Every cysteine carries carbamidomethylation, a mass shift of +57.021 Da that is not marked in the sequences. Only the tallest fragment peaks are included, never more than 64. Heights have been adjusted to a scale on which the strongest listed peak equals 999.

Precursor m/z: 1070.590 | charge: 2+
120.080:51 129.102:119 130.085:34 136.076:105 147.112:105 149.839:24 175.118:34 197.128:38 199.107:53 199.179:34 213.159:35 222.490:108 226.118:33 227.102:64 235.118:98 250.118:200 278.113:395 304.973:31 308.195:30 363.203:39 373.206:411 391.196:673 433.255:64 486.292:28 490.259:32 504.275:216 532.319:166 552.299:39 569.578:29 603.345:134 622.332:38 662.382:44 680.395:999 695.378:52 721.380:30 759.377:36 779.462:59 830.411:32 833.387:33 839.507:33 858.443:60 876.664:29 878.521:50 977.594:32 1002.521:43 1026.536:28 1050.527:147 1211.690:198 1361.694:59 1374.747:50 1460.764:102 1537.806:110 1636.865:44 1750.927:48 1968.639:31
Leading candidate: NYLLVYYPHVVVPPLPEK, probability 0.99
PTMs: none; Elemental formula: C106H158N22O25; Matched intensity: 74%; Measured neutral mass: 2139.165 Da
Peak assignments: {"y1-H2O+": 129.102, "y1-NH3+": 130.085, "imm(Y)": 136.076, "y1+": 147.112, "int. VP": 197.128, "int. PE-CO": 199.107, "int. LV": 213.159, "int. PE": 227.102, "int. PH": 235.118, "a2+": 250.118, "b2+": 278.113, "int. PPL": 308.195, "a3+": 363.203, "y3+": 373.206, "b3+": 391.196, "int. PHVV": 433.255, "y4+": 486.292, "b4+": 504.275, "int. PHVVV": 532.319, "b5+": 603.345, "y6-H2O+": 662.382, "y6+": 680.395, "y7+": 779.462, "y8+": 878.521, "y9+": 977.594, "b8+": 1026.536, "b14-H2O+": 1636.865, "b15-NH3+": 1750.927}

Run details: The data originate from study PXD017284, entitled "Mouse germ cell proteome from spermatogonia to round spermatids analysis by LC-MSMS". Species of origin: Mus musculus. Sample details: material: male germ cells; fraction: fraction 5. The proteins had been digested by trypsin. How were the spectra acquired? On Q Exactive HF, using HCD.